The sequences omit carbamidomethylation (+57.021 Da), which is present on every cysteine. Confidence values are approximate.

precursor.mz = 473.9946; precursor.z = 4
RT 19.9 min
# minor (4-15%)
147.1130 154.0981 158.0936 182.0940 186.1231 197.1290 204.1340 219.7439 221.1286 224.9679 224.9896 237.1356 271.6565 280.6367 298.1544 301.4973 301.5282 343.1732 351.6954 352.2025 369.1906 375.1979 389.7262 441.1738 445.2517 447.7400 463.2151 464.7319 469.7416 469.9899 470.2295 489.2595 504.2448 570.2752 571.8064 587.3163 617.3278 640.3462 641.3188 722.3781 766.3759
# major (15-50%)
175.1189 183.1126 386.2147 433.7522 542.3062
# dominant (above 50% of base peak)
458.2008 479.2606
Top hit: RGEDHRFEAPRPAAQR
Confidence: probable, 90%
Molecular formula: C79H125N31O24; Monoisotopic mass: 1891.9514 Da; Precursor error: -1.1 ppm; Share of listed intensity explained: 53%; Bond coverage: 7 of 15; Neutral mass: 1891.949 Da; Order not shown by the fragments: R1-E3, H5-R6, F7-E8, A9-R11, A13-Q15
Ion assignments: 479.2606 -> y12+++, 458.2008 -> b4, 175.1189 -> y1, 542.3062 -> y5, 433.7522 -> y8++, 571.8064 -> y10++, 343.1732 -> b3, 469.9899 -> p-NH3++++ isotope, 271.6565 -> y5++, 570.2752 -> internal HRFE, 445.2517 -> y4, 469.7416 -> p-NH3++++, 441.1738 -> b4-NH3, 158.0936 -> y1-NH3

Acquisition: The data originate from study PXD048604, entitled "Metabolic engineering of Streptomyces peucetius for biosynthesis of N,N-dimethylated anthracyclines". Organism(s): Streptomyces peucetius subsp. caesius. Enzyme: trypsin. The instrument in this experiment was Q Exactive HF; ions were fragmented by HCD.